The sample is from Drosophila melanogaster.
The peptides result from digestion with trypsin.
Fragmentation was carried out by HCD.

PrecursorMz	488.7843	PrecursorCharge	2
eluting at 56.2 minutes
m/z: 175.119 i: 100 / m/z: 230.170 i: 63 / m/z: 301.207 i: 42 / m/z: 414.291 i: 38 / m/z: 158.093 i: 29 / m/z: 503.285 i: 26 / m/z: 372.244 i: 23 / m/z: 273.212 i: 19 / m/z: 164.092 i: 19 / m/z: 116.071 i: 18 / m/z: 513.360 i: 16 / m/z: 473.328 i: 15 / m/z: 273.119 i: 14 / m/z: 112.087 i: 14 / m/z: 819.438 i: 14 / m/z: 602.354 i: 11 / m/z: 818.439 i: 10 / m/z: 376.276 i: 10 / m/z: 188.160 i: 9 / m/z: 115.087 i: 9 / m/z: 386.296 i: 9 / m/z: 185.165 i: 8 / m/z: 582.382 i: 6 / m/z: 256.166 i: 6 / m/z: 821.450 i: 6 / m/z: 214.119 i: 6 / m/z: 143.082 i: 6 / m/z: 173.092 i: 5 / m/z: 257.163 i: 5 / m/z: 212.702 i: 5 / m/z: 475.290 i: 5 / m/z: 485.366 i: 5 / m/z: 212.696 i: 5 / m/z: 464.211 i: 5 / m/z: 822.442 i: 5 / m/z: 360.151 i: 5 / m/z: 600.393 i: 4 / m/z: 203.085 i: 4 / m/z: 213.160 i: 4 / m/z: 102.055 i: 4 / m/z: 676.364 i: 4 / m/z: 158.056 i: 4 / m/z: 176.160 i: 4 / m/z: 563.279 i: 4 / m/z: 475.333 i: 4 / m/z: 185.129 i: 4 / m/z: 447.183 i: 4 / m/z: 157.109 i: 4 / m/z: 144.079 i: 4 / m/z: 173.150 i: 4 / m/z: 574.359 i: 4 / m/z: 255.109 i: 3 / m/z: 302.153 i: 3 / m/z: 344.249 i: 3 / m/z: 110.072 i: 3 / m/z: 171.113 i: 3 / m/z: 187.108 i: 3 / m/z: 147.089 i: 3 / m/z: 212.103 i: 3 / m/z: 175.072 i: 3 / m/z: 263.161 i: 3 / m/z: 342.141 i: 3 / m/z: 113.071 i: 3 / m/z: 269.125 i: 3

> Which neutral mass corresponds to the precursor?
The calculation (m/z − 1.00728) × 2 returns 975.554 Da.

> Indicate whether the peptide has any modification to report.
Yes. To report: a TMT 6/10/11-plex tag on the N-terminus.

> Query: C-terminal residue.
Arginine, i.e. R.

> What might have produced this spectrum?
[TMT6plex]-ALVSSDR
Estimated confidence: 99%

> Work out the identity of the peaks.
y1 (175.119); y4 (464.211); y5 (563.279); y6 (676.364); b1 (301.207); b2 (414.291); b3 (513.360); b4 (600.393); y1-H2O (157.109); y1-NH3 (158.093); y2-NH3 (273.119); y3-NH3 (360.151); y4-NH3 (447.183); b4-H2O (582.382); a1 (273.212); a2 (386.296); a3 (485.366); internal SS (175.072); internal LV-CO (185.165); internal VS (187.108); internal LV (213.160); immonium R-NH3 (112.087); whole tag (230.170)

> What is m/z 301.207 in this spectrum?
m/z 301.207 is due to b1, that is, the first residue (A), charge 1+.

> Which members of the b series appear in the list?
b1, b2, b3 and b4.

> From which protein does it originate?
ATP-dependent DNA helicase II subunit 2 (ku80, L0CQ20), residues 354 to 360.